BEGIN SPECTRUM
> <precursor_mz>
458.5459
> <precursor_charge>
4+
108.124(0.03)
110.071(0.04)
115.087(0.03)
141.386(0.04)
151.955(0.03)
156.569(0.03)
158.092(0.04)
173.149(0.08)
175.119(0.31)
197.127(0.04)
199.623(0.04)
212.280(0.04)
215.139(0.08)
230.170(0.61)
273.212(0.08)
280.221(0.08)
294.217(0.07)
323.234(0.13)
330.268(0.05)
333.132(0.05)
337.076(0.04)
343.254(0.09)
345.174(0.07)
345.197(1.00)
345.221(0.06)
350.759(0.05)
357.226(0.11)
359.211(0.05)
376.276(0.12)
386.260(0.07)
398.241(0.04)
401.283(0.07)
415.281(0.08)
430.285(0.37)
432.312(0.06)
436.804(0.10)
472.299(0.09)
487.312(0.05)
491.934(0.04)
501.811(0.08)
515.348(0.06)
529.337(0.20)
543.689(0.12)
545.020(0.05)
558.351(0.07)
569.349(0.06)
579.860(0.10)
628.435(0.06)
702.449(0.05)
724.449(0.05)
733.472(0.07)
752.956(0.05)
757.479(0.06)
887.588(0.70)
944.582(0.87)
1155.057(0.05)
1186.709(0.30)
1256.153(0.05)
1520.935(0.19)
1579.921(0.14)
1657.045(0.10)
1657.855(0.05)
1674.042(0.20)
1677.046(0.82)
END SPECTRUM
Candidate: (+229.16)-K(+229.16)LEDLELK(+229.16)R [0.99]
Mods: a TMT 6/10/11-plex tag on the N-terminus, a TMT 6/10/11-plex tag on K1 and a TMT 6/10/11-plex tag on K8 | Molecular formula: C74[13C]12H150N17[15N]3O22 | Calculated monoisotopic mass: 1830.1547 Da | Mass error: -0.1 ppm | Matched intensity: 41% | Residues whose order the peaks leave open: L7-K8
Annotation: {"y1": 175.119, "y3^2+": 323.234, "y5": 887.588, "y6^2+": 501.811, "b1^2+": 294.217, "b2^2+": 350.759, "b3^2+": 415.281, "b4": 944.582, "b5^2+": 529.337, "b6": 1186.709, "b8": 1657.045, "y1-NH3": 158.092, "y2-NH3": 515.348, "y3-NH3": 628.435, "y4-NH3": 757.479, "tag ion": 230.170}

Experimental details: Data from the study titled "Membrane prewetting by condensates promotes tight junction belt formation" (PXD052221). organism=Canis lupus familiaris. Sample conditions: strain: MDCK-II. Protease: trypsin. For these measurements the instrument was Orbitrap Fusion Lumos.